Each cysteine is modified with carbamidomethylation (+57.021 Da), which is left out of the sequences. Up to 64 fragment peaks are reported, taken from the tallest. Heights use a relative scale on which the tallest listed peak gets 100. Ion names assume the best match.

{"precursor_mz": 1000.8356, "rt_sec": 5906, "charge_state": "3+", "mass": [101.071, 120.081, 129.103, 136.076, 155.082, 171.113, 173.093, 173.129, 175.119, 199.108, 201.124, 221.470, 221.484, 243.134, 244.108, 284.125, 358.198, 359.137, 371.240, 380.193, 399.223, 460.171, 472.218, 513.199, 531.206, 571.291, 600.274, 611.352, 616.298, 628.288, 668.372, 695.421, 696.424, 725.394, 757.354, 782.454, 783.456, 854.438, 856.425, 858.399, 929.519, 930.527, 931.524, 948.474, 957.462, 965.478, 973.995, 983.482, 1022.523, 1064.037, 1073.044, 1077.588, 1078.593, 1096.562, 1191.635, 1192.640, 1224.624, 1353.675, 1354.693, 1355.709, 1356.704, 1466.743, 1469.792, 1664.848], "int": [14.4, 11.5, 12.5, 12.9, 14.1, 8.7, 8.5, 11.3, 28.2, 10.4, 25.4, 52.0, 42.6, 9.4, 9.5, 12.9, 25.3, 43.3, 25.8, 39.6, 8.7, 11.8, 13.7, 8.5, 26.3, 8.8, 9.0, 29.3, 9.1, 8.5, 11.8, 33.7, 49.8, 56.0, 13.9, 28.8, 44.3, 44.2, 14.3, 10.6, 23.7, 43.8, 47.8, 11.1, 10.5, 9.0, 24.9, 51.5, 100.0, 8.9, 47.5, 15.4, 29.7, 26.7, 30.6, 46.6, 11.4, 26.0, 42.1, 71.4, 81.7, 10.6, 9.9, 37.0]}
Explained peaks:
- 101.071: immonium Q
- 243.134: y2-18
- 244.108: b2
- 358.198: y3
- 359.137: b3
- 380.193: int. PGPQ
- 399.223: int. LVDA
- 472.218: b4
- 571.291: b5
- 611.352: y5
- 668.372: y6
- 725.394: y7
- 757.354: b7
- 854.438: y8
- 856.425: b8
- 957.462: b9
- 965.478: y9-18
- 973.995: y18^2+
- 983.482: y9
- 1022.523: y19^2+
- 1064.037: y20-18^2+
- 1073.044: y20^2+
- 1096.562: y10
- 1224.624: y11
- 1353.675: y12
- 1466.743: y13
- 1664.848: y15
Best hit: GWDLVDAVTPGPQPTLEQLEEGGPRPLE
Conf.: almost certain
Elemental formula: C133H206N34O45
Calculated mass: 2999.4876 Da
Error: -0.9 ppm
Cleavages seen: 19 of 27
Source protein: Inverted formin-2 (INF2, Q27J81)
Order not fixed by the main ion series: G1-W2, D6-A7, G11-Q13, P14-T15, P24-R25, P26-E28

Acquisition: Sample origin: Homo sapiens. Experimental condition: material: kidney tissue; method: LC-MS/MS, Q Exactive HF. Fragmentation: HCD.